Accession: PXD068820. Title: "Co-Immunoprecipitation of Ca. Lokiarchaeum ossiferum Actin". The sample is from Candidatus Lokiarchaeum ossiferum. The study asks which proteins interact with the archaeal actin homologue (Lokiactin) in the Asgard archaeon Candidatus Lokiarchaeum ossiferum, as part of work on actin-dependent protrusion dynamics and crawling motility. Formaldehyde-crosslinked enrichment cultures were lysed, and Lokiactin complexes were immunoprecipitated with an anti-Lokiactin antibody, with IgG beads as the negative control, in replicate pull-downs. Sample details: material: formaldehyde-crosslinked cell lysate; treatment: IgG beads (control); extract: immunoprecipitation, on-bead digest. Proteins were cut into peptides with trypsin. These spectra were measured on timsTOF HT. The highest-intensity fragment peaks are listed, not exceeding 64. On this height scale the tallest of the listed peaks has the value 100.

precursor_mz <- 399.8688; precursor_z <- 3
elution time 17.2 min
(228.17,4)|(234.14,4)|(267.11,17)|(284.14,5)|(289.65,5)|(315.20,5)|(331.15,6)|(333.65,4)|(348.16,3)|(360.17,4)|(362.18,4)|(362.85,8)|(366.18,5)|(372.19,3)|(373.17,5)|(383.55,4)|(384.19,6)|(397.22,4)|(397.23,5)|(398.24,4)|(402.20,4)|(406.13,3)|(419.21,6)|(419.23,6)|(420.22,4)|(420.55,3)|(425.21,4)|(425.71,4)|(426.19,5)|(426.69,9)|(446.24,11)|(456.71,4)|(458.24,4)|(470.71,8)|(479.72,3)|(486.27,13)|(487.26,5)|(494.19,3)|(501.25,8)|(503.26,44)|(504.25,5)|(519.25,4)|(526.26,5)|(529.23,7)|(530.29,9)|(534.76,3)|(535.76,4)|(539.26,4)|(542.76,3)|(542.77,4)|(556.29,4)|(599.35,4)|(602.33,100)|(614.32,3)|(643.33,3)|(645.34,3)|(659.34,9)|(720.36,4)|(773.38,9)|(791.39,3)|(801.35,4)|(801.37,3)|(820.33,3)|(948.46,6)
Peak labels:
y2+: 234.14
y4+: 419.23
y5+: 556.29
y6++: 360.17
y9++: 542.76
y9+++: 362.18
b3+: 366.18
b7++: 425.71
b9++: 526.26
y4-NH3+: 402.20
y5-NH3+: 539.26
b3-H2O+: 348.16
Potential peptides:
1. LHDLYHANSK - 0.90
Modified residues: none | Formula: C53H80N16O16 | Calculated mass: 1196.5938 Da | Matched intensity: 11% | Bond coverage: 8 of 9 | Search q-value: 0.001 | From protein: Serine hydroxymethyltransferase (glyA, A0ABY6HW69) | Location: 247-256 | Organism: Candidatus Lokiarchaeum | Order taken from the database: H2-D3